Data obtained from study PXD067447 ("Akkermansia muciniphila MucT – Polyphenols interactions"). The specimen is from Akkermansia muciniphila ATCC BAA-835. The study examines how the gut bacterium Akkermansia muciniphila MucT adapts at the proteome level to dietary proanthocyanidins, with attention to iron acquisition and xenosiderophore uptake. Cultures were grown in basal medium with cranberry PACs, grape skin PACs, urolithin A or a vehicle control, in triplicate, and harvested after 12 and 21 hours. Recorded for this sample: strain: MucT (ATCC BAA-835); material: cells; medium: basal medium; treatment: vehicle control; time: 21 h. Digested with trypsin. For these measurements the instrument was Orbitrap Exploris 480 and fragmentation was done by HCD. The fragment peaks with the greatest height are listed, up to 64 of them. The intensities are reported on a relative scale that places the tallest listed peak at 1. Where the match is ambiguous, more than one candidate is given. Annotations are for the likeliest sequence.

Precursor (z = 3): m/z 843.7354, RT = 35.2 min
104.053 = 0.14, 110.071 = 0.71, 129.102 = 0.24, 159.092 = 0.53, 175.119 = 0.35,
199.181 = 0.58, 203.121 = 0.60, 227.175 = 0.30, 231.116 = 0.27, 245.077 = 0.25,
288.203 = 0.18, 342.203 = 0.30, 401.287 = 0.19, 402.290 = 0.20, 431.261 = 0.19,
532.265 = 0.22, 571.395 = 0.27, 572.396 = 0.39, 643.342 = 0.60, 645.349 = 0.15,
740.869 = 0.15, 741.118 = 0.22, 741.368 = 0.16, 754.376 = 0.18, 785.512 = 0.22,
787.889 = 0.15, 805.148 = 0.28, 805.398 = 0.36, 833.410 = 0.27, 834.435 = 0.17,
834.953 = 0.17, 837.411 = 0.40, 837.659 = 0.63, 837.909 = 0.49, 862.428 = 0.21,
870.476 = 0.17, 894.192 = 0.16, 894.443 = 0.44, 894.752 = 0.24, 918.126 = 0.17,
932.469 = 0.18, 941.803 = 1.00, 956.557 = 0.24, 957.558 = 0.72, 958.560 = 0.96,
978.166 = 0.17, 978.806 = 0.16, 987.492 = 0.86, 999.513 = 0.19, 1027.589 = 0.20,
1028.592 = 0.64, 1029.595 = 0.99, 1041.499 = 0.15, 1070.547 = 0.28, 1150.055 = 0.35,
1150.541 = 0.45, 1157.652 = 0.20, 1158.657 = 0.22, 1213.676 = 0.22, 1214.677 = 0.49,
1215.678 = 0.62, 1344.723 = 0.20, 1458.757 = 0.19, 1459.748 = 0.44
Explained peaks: immonium H (110.071), a2 (203.121), y21^2 (1150.055), y1 (175.119), y7 (833.410), b2 (231.116), y4 (532.265), y5 (645.349), y19-17^2 (1041.499), immonium M (104.053)
Top hit: MVAEQGLEHLVESDSAGMIGYHR 60%
Further peaks fit a co-eluting peptide: MDQDRILYRGEAFTLTGNSLRQDAAHWAEVQPDGQVK [z=5] - y4 (431.261), y6 (643.342), y8 (870.476), y9 (999.513), y10 (1070.547)